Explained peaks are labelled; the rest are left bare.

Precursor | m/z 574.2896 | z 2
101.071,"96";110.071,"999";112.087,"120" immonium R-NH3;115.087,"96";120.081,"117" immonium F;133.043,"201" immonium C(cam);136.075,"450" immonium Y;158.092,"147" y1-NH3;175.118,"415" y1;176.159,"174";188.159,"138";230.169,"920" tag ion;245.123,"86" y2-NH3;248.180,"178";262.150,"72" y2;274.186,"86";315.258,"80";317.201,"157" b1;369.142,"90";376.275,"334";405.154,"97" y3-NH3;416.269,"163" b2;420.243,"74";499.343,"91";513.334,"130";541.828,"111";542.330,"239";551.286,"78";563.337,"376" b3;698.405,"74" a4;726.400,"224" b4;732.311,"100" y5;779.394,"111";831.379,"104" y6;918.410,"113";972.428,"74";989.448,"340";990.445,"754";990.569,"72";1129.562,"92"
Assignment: [+229.1629]-SVFYC[+57.0215]SR
P(correct): 99%
Close rivals: nothing close
Molecular formula: C48[13C]4H79N12[15N]O14S
Share of listed intensity explained: 46%
Cleavages seen: 6 of 6
Source protein: MYND-type domain-containing protein (NEMVEDRAFT_v1g159435, A7RJA7)
Observed mass: 1146.565 Da

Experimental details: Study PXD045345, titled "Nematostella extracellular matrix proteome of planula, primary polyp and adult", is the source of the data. Derived from Nematostella vectensis. The sample: material: decellularized mesoglea (extracellular matrix). The proteins were cleaved with trypsin. Data were collected on Q Exactive.